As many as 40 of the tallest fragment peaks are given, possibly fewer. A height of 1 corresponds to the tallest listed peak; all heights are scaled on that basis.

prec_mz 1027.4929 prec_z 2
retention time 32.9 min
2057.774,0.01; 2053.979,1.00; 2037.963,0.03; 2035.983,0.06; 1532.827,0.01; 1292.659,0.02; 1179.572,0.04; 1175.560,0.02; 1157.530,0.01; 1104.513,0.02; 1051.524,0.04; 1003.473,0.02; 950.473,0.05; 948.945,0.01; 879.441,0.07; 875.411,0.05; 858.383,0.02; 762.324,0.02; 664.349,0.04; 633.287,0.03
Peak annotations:
633.29  b5
664.35  y6
762.32  b6
858.38  b7-NH3
875.41  b7
879.44  y8
950.47  y9
1003.47  b8
1051.52  y10
1104.51  b9
1157.53  b10-H2O
1175.56  b10
1179.57  y11
1292.66  y12
2053.98  precursor
Candidate sequences:
  LDFEQEIQTASQSSTLEK (confidence 90%)
Modifications: none | Chemical formula: C87H140N22O35 | Error: -6.8 ppm | Explained intensity: 92% | Bonds covered: 7 of 17 | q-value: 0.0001 | Protein match: Actin (PDIGIT_LOCUS6781, A0A9W4UG78) | Protein's organism: Periconia digitata | Precursor neutral mass: 2052.971 Da

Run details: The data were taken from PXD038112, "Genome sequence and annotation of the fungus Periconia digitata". Source species: Periconia digitata. Digest: trypsin. The peptides were measured on timsTOF Pro.